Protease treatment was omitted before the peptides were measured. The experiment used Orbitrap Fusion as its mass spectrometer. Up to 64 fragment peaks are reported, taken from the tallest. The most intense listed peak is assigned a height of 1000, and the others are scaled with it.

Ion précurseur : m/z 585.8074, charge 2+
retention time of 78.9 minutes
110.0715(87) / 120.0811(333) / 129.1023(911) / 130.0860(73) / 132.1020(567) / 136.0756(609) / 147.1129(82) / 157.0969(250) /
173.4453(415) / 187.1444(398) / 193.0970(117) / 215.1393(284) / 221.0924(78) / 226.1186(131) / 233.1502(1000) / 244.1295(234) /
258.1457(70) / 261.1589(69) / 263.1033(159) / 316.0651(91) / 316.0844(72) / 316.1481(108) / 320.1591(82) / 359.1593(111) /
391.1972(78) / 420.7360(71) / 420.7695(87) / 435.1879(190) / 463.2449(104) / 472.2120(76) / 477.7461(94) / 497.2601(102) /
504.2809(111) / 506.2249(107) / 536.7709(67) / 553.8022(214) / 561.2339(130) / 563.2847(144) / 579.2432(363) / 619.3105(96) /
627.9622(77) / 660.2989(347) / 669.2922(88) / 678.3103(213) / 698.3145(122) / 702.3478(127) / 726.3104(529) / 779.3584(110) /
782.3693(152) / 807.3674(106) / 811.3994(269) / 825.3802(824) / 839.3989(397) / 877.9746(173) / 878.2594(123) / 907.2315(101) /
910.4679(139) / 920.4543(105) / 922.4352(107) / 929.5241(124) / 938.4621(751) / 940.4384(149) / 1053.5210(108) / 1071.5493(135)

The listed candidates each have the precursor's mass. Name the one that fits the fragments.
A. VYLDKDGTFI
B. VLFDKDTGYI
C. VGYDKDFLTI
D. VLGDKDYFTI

Answer C: VGYDKDFLTI. Counting the matched b and y ions gives 2 for A, 3 for B, 9 for C and 4 for D.

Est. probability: 0.99
Interpreted peaks: [(120.0811, "imm F"), (129.1023, "a2"), (132.1020, "y1"), (136.0756, "imm Y"), (157.0969, "b2"), (193.0970, "internal GY-CO"), (215.1393, "y2-H2O"), (221.0924, "internal GY"), (233.1502, "y2"), (244.1295, "internal DK"), (261.1589, "internal FL"), (263.1033, "internal DF"), (320.1591, "b3"), (359.1593, "internal DKD"), (391.1972, "internal KDF"), (435.1879, "b4"), (504.2809, "internal KDFL"), (506.2249, "internal DKDF"), (563.2847, "b5"), (660.2989, "b6-H2O"), (678.3103, "b6"), (807.3674, "b7-H2O"), (825.3802, "b7"), (910.4679, "a8"), (920.4543, "b8-H2O"), (938.4621, "b8"), (1053.5210, "y9-H2O")]